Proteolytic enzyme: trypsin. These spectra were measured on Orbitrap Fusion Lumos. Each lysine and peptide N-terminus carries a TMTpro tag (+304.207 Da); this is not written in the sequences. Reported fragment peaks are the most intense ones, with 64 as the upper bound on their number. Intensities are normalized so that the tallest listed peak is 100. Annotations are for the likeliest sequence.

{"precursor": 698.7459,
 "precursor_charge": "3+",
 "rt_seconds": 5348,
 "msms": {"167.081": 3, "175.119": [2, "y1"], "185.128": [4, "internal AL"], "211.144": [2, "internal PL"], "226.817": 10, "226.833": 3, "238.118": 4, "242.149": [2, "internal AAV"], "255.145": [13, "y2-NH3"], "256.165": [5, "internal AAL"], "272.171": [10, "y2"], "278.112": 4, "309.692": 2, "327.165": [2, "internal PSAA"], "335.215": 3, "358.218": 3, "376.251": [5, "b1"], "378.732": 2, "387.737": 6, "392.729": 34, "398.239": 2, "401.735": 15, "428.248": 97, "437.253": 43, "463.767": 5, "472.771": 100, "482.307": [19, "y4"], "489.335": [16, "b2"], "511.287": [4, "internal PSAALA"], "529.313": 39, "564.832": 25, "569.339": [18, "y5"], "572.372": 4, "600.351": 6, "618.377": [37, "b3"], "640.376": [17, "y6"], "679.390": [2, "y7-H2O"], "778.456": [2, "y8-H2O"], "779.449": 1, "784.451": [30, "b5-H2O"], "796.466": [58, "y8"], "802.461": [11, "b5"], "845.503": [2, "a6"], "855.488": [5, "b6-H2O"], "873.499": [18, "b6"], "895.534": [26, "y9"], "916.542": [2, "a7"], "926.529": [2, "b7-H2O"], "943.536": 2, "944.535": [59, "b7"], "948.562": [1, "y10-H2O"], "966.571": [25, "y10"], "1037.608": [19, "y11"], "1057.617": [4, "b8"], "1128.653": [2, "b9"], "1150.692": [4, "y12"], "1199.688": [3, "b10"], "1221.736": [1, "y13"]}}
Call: ALT[+27.9949]PSAALAAVVGASPLPR
How sure: probable
Not ruled out: none found
Modified residues: formylation on T3 | Formula: C88[13C]7H161N23[15N]2O27 | Calculated monoisotopic mass: 2093.2169 Da | Error: -0.5 ppm | Intensity explained: 51% | Cleavages seen: 15 of 18 | Stretches of unproven order: P4-S5, V12-G13, P16-L17